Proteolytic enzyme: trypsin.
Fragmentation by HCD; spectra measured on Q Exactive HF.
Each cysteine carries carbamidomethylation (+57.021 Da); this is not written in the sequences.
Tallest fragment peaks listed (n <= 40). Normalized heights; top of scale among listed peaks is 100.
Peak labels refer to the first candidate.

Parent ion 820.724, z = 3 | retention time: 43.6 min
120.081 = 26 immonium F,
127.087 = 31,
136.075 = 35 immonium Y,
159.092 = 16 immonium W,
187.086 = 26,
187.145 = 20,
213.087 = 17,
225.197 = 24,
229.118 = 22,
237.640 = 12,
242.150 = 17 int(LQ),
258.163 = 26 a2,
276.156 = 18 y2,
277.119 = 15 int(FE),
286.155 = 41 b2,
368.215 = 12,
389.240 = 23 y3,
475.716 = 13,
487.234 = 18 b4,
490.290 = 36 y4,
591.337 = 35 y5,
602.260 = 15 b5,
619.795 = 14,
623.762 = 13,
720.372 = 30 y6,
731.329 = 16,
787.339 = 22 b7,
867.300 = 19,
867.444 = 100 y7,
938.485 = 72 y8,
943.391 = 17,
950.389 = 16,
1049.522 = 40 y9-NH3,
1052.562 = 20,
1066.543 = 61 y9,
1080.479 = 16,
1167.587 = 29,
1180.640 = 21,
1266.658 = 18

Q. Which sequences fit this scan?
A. VWNSDQGYETTLQAFETTLEK
Conf.: confident, 99%

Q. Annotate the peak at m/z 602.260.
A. The peak at m/z 602.260 is b5: the first 5 residues (VWNSD), charge 1+.

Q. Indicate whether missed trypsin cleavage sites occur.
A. None were missed.

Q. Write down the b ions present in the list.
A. b2, b4, b5 and b7.